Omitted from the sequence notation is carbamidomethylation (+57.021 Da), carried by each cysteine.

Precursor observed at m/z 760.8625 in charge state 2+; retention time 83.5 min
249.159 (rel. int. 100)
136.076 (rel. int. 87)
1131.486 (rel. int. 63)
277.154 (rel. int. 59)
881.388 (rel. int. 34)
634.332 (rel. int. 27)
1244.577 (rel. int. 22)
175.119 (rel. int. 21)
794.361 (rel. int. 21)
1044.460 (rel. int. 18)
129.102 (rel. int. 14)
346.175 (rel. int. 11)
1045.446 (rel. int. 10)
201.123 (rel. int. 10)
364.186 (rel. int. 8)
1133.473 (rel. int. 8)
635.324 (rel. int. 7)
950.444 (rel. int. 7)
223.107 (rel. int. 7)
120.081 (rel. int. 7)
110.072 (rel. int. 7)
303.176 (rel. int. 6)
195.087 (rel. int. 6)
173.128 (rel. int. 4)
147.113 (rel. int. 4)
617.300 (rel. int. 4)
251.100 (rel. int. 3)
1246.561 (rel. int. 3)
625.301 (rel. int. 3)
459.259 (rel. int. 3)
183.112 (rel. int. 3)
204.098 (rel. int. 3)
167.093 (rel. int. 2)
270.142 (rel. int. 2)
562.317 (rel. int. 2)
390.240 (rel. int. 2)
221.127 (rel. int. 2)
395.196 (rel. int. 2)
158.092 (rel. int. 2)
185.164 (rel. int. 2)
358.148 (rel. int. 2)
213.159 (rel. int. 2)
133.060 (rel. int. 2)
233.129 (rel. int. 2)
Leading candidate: LYISYSCPYAQR
Certainty: 99%
Close rivals: none close
Modified residues: only the fixed ones | Molecular formula: C69H101N17O20S | Precursor error: -1.6 ppm | Intensity explained: 84% | Bonds covered: 8 of 11 | Order not fixed by the main ion series: L1-Y2, P8-A10
Annotated peaks:
ion	m/z
Y immonium	136.076
y1-NH3+	158.092
int(IS-CO)	173.128
y1+	175.119
int(IS-H2O)	183.112
int(IS)	201.123
int(SY-CO)	223.107
a2+	249.159
int(SY)	251.100
b2+	277.154
y2+	303.176
int(YIS-H2O)	346.175
int(YIS)	364.186
b3+	390.240
b4-H2O+	459.259
y5-NH3+	617.300
y5+	634.332
y6+	794.361
y7+	881.388
y8+	1044.460
y9+	1131.486
y10+	1244.577

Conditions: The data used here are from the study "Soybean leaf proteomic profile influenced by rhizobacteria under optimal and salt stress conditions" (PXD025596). Sample from Glycine max. The sample: material: leaf; setting: growth chamber, vermiculite; time: 28 days after planting. The peptides result from digestion with trypsin. Run on Q Exactive HF.